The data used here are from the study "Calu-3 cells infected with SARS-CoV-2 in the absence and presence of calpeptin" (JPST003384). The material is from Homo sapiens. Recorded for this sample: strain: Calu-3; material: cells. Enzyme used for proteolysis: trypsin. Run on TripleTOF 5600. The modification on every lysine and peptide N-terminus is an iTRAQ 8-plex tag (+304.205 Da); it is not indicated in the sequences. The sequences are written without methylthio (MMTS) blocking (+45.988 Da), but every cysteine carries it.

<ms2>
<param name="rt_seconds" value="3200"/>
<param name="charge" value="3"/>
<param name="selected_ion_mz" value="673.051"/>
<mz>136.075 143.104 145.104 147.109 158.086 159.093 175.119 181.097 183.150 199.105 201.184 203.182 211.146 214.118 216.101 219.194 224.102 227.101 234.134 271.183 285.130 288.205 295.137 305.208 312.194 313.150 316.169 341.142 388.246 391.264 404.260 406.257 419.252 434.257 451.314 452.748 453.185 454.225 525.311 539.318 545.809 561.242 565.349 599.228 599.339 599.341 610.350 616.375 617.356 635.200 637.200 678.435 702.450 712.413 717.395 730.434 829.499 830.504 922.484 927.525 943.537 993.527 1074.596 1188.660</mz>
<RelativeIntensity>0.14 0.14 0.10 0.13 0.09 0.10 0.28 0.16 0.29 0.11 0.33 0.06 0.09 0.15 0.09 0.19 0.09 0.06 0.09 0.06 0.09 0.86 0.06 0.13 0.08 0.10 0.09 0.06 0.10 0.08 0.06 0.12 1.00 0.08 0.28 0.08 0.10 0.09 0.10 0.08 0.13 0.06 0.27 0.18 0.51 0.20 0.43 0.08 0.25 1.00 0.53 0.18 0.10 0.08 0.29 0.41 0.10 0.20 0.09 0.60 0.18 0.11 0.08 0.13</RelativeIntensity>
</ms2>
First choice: NPTIVNFPITNVDLR (prob. 0.99)
Modifications: only the fixed ones; Share of listed intensity explained: 37%; Bonds covered: 9 of 14; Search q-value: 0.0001; Source protein: Ubiquitin carboxyl-terminal hydrolase 39 (USP39, Q53GS9); Position in protein: 467-481; Observed mass: 2016.131 Da; Order not shown by the fragments: P2-T3, P8-I9, T10-D13
Assignments:
m/z 175.119: y1
m/z 288.205: y2
m/z 312.194: int PTI
m/z 391.264: a1
m/z 419.252: b1
m/z 599.341: b3-18
m/z 617.356: b3
m/z 702.450: a4
m/z 717.395: y6
m/z 730.434: b4
m/z 829.499: b5
m/z 927.525: y8
m/z 943.537: b6
m/z 1074.596: y9
m/z 1188.660: y10